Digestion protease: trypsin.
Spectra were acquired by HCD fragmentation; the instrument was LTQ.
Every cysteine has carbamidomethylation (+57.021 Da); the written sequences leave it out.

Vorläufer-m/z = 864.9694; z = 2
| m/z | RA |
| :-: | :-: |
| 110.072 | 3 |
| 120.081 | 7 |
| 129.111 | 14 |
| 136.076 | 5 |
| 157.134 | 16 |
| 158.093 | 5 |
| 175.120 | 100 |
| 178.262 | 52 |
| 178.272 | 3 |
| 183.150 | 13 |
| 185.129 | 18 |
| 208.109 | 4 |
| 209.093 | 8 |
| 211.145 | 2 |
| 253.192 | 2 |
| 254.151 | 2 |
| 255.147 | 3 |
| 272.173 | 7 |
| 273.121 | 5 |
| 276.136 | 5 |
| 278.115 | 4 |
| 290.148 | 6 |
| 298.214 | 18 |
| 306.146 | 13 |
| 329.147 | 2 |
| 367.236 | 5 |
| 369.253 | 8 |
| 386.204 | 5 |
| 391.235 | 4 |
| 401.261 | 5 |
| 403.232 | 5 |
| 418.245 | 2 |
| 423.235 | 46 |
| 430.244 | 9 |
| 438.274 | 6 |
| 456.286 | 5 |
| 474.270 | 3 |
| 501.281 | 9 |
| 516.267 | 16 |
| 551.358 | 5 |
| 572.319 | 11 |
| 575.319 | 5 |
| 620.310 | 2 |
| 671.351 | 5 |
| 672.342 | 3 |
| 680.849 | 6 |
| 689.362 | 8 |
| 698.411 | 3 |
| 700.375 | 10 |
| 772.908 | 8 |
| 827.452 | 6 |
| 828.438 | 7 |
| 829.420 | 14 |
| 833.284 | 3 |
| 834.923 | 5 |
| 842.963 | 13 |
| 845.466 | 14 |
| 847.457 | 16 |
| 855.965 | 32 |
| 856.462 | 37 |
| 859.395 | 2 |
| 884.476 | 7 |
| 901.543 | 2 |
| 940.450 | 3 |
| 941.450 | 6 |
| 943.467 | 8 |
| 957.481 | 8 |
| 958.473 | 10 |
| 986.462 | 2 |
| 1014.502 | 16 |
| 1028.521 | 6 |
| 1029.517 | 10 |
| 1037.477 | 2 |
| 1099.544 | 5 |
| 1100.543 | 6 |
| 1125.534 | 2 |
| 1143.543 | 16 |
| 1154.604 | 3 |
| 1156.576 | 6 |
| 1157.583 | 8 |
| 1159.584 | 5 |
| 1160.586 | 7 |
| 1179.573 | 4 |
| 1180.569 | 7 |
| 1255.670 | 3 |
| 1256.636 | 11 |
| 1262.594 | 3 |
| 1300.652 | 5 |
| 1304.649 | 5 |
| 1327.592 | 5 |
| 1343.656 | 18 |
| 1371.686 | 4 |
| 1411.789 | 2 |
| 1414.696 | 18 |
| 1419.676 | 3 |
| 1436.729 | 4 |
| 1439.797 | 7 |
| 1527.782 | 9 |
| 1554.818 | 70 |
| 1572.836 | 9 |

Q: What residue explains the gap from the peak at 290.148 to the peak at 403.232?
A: With a residue mass of 113.084, leucine or isoleucine (L/I) matches the gap of 113.084.

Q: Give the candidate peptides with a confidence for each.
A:
* AILASLEADRNTALDR (prob. 0.99)

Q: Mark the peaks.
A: 157.134 a2, 158.093 y1-NH3, 175.120 y1, 185.129 b2, 273.121 y2-NH3, 290.148 y2, 298.214 b3, 369.253 b4, 386.204 y3-NH3, 403.232 y3, 438.274 b5-H2O, 456.286 b5, 474.270 y4, 516.267 y9 2+, 551.358 b6-H2O, 575.319 y5, 671.351 y6-H2O, 672.342 y6-NH3, 680.849 y12 2+, 689.362 y6, 698.411 b7, 772.908 y14 2+, 827.452 y7-H2O, 828.438 y7-NH3, 845.466 y7, 855.965 precursor-H2O 2+, 856.462 precursor-NH3 2+, 884.476 b9, 943.467 y8-NH3, 1014.502 y9-NH3, 1143.543 y10-NH3, 1255.670 b12, 1256.636 y11-NH3, 1343.656 y12-NH3, 1411.789 a14, 1414.696 y13-NH3, 1439.797 b14, 1527.782 y14-NH3, 1554.818 b15

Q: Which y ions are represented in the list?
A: y1, y2, y3, y4, y5, y6, y7, y9, y12 and y14.

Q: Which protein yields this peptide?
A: Hypothetical conserved protein (RHE_PE00362, Q2K101), residues 81 to 96.

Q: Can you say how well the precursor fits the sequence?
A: Calculation gives m/z 864.9656, hence an error of +4.4 ppm.